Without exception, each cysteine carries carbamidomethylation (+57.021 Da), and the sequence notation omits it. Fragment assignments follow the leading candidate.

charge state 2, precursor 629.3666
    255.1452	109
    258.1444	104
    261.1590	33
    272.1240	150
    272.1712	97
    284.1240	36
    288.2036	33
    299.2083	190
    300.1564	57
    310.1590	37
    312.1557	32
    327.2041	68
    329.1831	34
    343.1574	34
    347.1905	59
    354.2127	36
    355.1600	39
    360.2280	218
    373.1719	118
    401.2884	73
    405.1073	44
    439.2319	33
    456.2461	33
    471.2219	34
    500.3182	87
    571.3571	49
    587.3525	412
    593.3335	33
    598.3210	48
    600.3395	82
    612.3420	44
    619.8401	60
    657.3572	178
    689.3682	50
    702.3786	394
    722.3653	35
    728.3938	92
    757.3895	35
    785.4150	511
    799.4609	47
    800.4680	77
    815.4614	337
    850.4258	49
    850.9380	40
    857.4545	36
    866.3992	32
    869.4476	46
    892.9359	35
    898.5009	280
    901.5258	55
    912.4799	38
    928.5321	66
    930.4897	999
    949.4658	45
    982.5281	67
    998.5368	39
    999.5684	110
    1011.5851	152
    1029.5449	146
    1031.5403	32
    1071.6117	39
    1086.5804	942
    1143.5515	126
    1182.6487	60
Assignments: {"347.1905": "y(3)", "600.3395": "y(6)", "657.3572": "y(7)", "329.1831": "y(7)^2", "728.3938": "y(8)", "785.4150": "y(9)", "898.5009": "y(10)", "1011.5851": "y(11)", "360.2280": "b(3)", "258.1444": "y(2)-H2O", "300.1564": "internal-VAE"}
Best candidate: VFLLGAGPGVAEK (prob. 0.99)
Calculated mass: 1256.7129 Da
Precursor error: +4.6 ppm
Share of listed intensity explained: 23%
Bonds covered: 7 of 12
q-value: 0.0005
Order not shown by the fragments: V1-F2, P8-V10, A11-K13
Another precursor seems to contribute: AVGVDLDGELLR [z=2] - y(2) 288.2036, b(4) 327.2041, y(3) 401.2884, y(5) 587.3525, y(6) 702.3786, y(7) 815.4614, y(8) 930.4897, y(10) 1086.5804

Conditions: The biological source of the sample is Myxococcus xanthus. Recorded for this sample: material: cells; treatment: biotin 100 µM and cephalexin 35 µg/ml; time: 4 h; medium: 1% CTT liquid medium; extract: streptavidin enrichment of biotinylated proteins, on-bead tryptic digest. The proteins underwent trypsin digestion. Data were collected with HCD fragmentation on Orbitrap Exploris 480.